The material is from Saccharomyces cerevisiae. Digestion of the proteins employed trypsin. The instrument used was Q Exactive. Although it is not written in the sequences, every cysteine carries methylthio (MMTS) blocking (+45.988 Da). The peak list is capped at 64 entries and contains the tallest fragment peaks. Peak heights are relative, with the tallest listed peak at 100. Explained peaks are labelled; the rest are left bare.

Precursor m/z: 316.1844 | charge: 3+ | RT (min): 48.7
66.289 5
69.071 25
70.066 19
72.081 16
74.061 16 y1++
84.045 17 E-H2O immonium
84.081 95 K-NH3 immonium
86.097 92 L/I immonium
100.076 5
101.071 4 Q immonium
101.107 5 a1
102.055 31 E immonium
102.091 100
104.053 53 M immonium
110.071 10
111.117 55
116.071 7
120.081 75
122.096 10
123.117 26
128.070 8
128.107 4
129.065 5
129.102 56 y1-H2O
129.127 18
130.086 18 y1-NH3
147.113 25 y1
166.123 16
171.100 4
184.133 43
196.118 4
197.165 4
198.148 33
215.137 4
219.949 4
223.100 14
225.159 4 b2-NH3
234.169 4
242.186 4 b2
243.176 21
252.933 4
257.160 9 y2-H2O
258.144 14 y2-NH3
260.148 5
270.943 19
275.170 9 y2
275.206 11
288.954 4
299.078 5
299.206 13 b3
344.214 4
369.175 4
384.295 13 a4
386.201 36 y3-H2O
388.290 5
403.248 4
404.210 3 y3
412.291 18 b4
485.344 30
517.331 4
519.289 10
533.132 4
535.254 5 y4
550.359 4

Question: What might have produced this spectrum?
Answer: KLGIMEQK
Match confidence: 0.99
Competing matches: nothing close

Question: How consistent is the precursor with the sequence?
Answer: Compared with the calculated m/z (316.1845), the error amounts to -0.4 ppm.

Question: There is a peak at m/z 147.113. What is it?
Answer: m/z 147.113: y1, the last residue (K), charge 1+.

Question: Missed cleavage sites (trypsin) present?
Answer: Yes, 1; the enzyme did not cut after K1.

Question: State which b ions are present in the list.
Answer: b2, b3 and b4.